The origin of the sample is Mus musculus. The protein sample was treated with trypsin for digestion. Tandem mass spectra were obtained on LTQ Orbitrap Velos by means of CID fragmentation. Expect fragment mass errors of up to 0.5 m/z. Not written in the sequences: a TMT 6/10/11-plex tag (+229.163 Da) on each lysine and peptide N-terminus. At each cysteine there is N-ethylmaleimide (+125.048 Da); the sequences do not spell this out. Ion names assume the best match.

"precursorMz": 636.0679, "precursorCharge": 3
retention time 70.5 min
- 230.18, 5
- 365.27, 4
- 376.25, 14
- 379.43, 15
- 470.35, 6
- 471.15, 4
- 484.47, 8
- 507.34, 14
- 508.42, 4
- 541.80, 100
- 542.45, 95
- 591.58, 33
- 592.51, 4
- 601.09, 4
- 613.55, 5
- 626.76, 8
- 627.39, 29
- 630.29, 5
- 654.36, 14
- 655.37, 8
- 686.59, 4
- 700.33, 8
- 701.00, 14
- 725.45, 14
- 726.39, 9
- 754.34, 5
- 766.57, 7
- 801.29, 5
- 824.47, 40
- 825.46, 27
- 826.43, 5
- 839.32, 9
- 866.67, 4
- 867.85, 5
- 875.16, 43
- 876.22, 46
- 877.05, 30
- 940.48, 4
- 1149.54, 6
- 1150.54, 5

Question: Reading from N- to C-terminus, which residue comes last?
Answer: K (lysine).

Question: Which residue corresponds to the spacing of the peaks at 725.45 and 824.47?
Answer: Here the gap is 99.02, a match for valine (V) with its residue mass of 99.07.

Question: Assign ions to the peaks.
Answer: y1 +K at 376.25, y2 +M at 507.34, y3 +F at 654.36, y4 +A at 725.45, y5 +V at 824.47, y6++ +D at 470.35, y8 +PL at 1149.54, b3++ +GLK at 379.43, b5++ +PL at 484.47, b6++ +D at 541.80, b7++ +V at 591.58, b8++ +A at 627.39, b9++ +F at 700.33, prec-H2O+++ at 630.29, y2 iso1 at 508.42, y5 iso1 at 825.46, y8 iso1 at 1150.54

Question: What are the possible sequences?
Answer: GLKPLDVAFMK, 99%